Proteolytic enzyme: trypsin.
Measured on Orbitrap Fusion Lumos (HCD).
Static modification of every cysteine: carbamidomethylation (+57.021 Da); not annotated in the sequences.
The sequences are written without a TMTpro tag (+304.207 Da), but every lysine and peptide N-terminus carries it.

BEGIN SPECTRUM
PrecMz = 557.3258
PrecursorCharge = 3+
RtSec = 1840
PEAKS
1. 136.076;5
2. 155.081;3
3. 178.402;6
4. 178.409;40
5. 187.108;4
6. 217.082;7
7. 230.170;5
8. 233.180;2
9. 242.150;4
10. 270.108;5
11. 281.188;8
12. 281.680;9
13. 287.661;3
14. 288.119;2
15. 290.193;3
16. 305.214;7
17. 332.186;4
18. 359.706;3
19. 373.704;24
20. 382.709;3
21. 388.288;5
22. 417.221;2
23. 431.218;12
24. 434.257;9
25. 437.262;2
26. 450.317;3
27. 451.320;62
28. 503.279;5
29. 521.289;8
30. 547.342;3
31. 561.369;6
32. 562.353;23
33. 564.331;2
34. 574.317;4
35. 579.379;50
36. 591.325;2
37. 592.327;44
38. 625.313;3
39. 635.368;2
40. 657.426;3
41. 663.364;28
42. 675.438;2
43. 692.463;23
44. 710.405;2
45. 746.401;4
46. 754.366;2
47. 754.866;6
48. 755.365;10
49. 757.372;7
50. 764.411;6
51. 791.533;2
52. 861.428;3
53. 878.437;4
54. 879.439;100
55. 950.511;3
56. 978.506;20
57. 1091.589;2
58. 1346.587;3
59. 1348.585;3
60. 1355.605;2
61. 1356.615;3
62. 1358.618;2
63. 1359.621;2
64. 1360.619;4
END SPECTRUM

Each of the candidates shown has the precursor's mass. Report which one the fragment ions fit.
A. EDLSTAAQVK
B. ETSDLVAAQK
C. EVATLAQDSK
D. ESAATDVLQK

D; ESAATDVLQK. b and y ions with a match: 2 for A, 5 for B, 2 for C and 13 for D.

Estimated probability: 99%
Explained peaks: 217.082 = int. TD; 242.150 = int. LQ; 270.108 = int. ATD-H2O; 281.680 = y2-NH3++; 288.119 = int. ATD; 290.193 = y2++; 305.214 = cleaved tag; 434.257 = b1; 451.320 = y1; 503.279 = b2-H2O; 521.289 = b2; 561.369 = y2-H2O; 562.353 = y2-NH3; 564.331 = a3; 574.317 = b3-H2O; 579.379 = y2; 592.327 = b3; 635.368 = a4; 663.364 = b4; 675.438 = y3-NH3; 692.463 = y3; 746.401 = b5-H2O; 764.411 = b5; 791.533 = y4; 861.428 = b6-H2O; 879.439 = b6; 950.511 = a7; 978.506 = b7; 1091.589 = b8